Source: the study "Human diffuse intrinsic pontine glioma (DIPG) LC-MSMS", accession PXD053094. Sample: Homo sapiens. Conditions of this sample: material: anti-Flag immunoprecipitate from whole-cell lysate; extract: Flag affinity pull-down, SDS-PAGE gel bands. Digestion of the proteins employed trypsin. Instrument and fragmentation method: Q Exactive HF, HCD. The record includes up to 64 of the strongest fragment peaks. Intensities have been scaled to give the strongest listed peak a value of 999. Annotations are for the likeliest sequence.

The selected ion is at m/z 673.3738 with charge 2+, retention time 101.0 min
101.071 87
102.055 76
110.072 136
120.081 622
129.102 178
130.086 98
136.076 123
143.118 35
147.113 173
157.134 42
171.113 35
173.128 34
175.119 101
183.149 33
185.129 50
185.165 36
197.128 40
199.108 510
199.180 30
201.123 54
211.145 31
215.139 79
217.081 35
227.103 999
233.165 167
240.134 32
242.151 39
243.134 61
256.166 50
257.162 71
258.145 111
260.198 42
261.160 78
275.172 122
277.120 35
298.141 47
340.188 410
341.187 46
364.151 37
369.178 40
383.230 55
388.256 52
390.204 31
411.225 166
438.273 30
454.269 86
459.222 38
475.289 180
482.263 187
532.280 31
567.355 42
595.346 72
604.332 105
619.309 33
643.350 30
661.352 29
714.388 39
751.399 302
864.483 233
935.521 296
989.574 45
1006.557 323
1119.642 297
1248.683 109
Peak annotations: {"y1 +K": 147.113, "y2 +Q": 275.172, "y3 +I": 388.256, "y4 +S": 475.289, "y5 +E": 604.332, "y6 +F": 751.399, "y7 +I": 864.483, "y8 +A": 935.521, "y9 +A": 1006.557, "y10 +L": 1119.642, "y11 +E": 1248.683, "b2 +PE": 227.103, "b3 +L": 340.188, "b4 +A": 411.225, "b5 +A": 482.263, "b6 +I": 595.346, "y1-H2O": 129.102, "y1-NH3": 130.086, "y2-H2O": 257.162, "y2-NH3": 258.145, "a2": 199.108, "a4": 383.230, "a5": 454.269, "a6": 567.355, "internal LA-CO": 157.134, "internal SI-CO": 173.128, "internal LA": 185.129, "internal SI": 201.123, "internal EL-CO": 215.139, "internal ES": 217.081, "internal IF-CO": 233.165, "internal IQ": 242.151, "internal EL": 243.134, "internal LAA": 256.166, "internal IF": 261.160, "internal FE": 277.120, "internal FES": 364.151, "internal IFE": 390.204, "Imm-Q": 101.071, "Imm-E": 102.055, "Imm-F": 120.081}
First choice: PELAAIFESIQK
Confidence in the match: favoured
Runners-up: PELAALFESIQK (outside chance)